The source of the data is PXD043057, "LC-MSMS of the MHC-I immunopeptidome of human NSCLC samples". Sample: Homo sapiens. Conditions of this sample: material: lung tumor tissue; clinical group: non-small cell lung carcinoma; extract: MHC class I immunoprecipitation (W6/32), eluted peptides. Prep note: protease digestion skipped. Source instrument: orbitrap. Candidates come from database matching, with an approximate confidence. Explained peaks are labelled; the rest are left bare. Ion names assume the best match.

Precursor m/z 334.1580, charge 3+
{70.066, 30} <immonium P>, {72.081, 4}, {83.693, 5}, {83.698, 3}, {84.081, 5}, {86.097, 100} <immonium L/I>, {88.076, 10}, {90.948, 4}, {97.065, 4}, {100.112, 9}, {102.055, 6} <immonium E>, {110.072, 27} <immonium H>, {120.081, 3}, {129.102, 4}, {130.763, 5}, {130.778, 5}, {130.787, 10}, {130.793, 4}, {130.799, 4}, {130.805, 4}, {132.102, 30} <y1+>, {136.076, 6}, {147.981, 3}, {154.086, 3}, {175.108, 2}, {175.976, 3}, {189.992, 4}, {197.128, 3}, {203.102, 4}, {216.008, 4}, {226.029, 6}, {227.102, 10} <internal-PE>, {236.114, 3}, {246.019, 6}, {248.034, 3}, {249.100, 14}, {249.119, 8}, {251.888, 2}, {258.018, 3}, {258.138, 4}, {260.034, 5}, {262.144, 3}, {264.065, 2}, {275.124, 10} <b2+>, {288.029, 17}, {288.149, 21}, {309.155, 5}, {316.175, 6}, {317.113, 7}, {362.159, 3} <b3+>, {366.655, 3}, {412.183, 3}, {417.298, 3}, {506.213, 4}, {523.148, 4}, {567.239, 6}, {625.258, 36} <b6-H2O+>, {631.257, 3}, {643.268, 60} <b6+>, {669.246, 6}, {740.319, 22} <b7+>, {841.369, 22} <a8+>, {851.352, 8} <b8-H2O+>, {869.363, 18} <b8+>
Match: HHSHSGPEI
Confidence in the match: fairly high
Formula: C42H61N15O14 | Share of listed intensity explained: 60% | Cleavages seen: 5 of 8 | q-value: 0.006 | Species: Homo sapiens | Residues the ladder does not order: H4-G6